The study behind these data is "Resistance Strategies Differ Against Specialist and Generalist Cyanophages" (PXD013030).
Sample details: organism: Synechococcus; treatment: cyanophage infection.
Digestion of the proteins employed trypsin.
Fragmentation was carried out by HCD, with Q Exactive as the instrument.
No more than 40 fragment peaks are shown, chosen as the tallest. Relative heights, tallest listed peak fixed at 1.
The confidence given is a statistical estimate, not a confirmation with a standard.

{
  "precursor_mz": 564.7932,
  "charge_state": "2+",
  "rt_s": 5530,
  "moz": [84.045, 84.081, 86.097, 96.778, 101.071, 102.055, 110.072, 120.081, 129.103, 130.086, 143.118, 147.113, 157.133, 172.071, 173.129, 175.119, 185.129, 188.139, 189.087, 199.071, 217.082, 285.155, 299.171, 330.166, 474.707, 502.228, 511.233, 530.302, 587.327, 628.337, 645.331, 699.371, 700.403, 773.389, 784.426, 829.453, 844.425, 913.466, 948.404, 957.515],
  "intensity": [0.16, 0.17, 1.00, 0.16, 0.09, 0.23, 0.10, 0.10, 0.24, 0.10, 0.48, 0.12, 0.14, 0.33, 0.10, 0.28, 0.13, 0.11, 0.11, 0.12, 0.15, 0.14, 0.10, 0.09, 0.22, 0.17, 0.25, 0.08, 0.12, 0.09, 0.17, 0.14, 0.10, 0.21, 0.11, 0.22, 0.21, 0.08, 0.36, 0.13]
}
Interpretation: GNLAQDLQNR
Match confidence: very high
Molecular formula: C45H77N17O17; Matched intensity: 39%; Observed mass: 1127.572 Da; Cleavage: one end was not made by the enzyme
Explained peaks: {"y1": 175.119, "y4": 530.302, "y5": 645.331, "y6": 773.389, "y7": 844.425, "y8": 957.515, "b2": 172.071, "b3": 285.155, "internal-NLA": 299.171, "imm(Q-NH3)": 84.045, "imm(L/I)": 86.097, "imm(Q)": 101.071}